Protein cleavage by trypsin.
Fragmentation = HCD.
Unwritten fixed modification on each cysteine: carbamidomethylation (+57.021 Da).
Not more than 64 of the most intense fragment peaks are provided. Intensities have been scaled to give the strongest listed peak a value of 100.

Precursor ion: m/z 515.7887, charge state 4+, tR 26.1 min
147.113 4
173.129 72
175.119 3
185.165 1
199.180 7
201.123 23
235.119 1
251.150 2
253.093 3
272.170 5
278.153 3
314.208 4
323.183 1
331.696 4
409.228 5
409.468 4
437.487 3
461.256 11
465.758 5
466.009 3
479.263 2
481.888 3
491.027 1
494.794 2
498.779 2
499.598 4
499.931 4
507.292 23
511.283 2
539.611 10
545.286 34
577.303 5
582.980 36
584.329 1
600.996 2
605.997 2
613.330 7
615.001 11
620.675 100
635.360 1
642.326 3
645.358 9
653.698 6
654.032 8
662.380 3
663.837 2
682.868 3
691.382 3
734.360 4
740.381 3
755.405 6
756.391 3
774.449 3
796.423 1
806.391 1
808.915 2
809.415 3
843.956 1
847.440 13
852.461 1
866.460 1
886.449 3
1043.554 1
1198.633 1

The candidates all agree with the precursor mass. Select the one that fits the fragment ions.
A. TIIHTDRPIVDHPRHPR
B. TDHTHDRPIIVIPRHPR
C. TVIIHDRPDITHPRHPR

C, TVIIHDRPDITHPRHPR. Matched b and y ion counts: 6 for A, 6 for B and 16 for C.

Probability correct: 0.99
Interpreted peaks: 175.119 (y1+); 272.170 (y2+); 409.228 (y3+); 662.380 (y5+); 331.696 (y5++); 507.292 (y8++); 613.330 (y10++); 691.382 (y11++); 461.256 (y11+++); 499.598 (y12+++); 545.286 (y13+++); 582.980 (y14+++); 437.487 (y14++++); 620.675 (y15+++); 465.758 (y15++++); 653.698 (y16+++); 201.123 (b2+); 314.208 (b3+); 645.358 (y5-NH3+); 323.183 (y5-NH3++); 498.779 (y8-NH3++); 682.868 (y11-NH3++); 740.381 (y12-NH3++); 808.915 (y13-NH3++); 173.129 (a2+); 511.283 (precursor-H2O++++); 235.119 (int(HP)); 251.150 (int(IH)); 253.093 (int(HD)); 479.263 (int(IIHD)); 466.009 (y15++++ isotope); 499.931 (y12+++ isotope); 654.032 (y16+++ isotope); 809.415 (y13-NH3++ isotope)